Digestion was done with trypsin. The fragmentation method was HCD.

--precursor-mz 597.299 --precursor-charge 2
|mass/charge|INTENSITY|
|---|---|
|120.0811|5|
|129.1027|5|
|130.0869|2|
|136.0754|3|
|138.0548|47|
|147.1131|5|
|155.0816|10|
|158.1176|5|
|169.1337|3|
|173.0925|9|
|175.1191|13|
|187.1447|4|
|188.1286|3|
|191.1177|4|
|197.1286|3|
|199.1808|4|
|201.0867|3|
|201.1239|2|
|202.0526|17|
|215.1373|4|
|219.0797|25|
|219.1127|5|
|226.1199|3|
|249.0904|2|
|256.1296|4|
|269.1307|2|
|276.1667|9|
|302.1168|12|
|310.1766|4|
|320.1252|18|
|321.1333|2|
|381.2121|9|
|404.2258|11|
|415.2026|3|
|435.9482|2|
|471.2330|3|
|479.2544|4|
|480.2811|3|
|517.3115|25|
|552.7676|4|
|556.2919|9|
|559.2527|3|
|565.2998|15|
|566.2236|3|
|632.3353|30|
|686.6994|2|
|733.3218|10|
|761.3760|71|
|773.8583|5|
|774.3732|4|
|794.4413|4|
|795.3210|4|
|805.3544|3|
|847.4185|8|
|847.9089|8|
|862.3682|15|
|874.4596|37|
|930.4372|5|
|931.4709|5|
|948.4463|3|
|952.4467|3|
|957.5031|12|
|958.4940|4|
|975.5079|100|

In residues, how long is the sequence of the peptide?
Residues: 10.

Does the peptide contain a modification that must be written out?
Affirmative: oxidation on M2.

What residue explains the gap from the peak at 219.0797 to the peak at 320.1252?
The gap equals 101.0455 and corresponds to threonine (T), which has a residue mass of 101.0477.

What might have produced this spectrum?
AM(ox)TLEDIQTR 99%

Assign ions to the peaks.
175.1191 y1 +R
276.1667 y2 +T
404.2258 y3 +Q
517.3115 y4 +I
632.3353 y5 +D
761.3760 y6 +E
874.4596 y7 +L
975.5079 y8 +T
219.0797 b2 +AM(ox)
320.1252 b3 +T
957.5031 y8-H2O
958.4940 y8-NH3
479.2544 y8-H2O^2
552.7676 y9-H2O^2
155.0816 b2-CH4SO
256.1296 b3-CH4SO
302.1168 b3-H2O
415.2026 b4-H2O
565.2998 prec-CH4SO^2
187.1447 internal TL-CO
197.1286 internal TL-H2O
215.1373 internal TL
249.0904 internal M(ox)T

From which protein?
Tyrosine-protein phosphatase non-receptor type 13 (PTPN13, Q12923), residues 2354 to 2363.

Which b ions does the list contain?
b2 and b3.

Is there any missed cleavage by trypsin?
No site was missed.